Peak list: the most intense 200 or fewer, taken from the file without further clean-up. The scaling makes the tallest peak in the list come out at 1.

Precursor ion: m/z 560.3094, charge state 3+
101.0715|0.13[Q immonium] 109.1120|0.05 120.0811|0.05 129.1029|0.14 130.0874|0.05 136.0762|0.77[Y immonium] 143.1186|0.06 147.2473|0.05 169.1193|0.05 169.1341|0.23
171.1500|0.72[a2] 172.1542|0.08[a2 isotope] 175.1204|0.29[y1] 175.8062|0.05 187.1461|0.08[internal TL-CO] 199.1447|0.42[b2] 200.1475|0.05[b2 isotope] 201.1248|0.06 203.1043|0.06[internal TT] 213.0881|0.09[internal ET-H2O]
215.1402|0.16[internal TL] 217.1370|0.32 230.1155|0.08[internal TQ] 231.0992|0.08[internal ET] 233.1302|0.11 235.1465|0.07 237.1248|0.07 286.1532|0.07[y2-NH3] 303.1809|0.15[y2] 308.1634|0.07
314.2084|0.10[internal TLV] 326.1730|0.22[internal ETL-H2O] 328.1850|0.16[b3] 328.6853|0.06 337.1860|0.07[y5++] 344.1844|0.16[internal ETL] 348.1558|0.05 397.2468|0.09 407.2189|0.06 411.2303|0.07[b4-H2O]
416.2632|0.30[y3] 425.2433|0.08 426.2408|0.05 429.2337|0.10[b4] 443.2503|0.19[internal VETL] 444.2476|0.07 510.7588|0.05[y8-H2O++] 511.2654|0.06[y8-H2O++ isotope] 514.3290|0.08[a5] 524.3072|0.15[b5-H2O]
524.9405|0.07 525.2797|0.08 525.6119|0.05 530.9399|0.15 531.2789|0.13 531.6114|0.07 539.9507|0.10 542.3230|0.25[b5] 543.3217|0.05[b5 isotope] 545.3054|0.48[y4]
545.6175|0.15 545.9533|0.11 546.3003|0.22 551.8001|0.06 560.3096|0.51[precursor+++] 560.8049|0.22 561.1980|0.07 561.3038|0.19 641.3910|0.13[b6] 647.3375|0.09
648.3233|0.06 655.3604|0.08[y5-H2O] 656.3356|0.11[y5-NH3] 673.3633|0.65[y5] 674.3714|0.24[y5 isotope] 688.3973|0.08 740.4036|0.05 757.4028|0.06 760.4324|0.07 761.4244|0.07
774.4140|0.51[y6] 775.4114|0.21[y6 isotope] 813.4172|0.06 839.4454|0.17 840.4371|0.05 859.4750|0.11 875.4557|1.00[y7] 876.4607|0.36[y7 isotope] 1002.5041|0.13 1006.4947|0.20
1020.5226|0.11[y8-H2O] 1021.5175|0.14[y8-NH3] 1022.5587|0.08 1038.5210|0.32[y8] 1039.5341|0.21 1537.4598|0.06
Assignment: VVETLVYTTQEIQR
Estimated probability: 99%
Next best: none found
Modifications: none | Molecular formula: C74H123N19O25 | Intensity explained: 66% | Bonds covered: 12 of 13 | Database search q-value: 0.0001 | Source protein: 3-isopropylmalate dehydrogenase (leuB, A0A1M6E4N2) | Measured neutral mass: 1677.906 Da | Order not fixed by the main ion series: none

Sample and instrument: The sample material stems from Desulfofundulus sp. TPOSR. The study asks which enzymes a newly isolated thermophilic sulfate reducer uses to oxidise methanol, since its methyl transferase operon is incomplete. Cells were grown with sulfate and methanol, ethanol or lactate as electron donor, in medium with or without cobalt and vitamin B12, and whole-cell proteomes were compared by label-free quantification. Experimental condition: strain: TPOSR (DSM 110707); genome: GCF_011393055.1; material: cells; treatment: lactate (20 mM) as electron donor; time: mid-exponential phase. The peptides come from proteins digested with trypsin. MS2 spectra: HCD, acquired on Orbitrap Exploris 480.